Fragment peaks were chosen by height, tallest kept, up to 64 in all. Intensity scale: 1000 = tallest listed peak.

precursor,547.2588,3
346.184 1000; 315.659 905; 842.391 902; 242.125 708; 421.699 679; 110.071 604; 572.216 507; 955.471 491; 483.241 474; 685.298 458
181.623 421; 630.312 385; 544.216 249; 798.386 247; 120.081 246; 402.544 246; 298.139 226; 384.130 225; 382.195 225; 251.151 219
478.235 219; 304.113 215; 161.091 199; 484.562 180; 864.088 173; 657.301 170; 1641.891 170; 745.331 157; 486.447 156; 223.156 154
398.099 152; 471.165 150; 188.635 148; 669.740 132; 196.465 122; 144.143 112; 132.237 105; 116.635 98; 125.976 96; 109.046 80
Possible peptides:
  TSDMHILPDFHGNR - 0.99
Modifications: none
Precursor mass error: -1.6 ppm
Explained intensity: 75%
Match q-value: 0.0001
Specificity: one end was not made by the enzyme
Residues whose order the peaks leave open: T1-D3, M4-H5, G12-R14
Annotated peaks:
110.071  imm(H)
120.081  imm(F)
161.091  a2
223.156  int(HI-28)
242.125  y4^2
251.151  int(HI)
304.113  b3
315.659  y5^2
346.184  y3
421.699  y7^2
471.165  int(SDMH)
478.235  y8^2
483.241  y4
544.216  a5
572.216  b5
630.312  y5
657.301  a6
685.298  b6
745.331  y6
798.386  b7
842.391  y7
955.471  y8

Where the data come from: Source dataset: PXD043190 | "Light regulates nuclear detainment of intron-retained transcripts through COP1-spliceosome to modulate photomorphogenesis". The sample derives from Arabidopsis thaliana. Experimental condition: genotype: DCS1 overexpression (YFP tag); treatment: immunoprecipitation bait DCS1 (YFP tag). The enzyme used for digestion was trypsin. The spectra come from Orbitrap Fusion, and fragmentation was by HCD.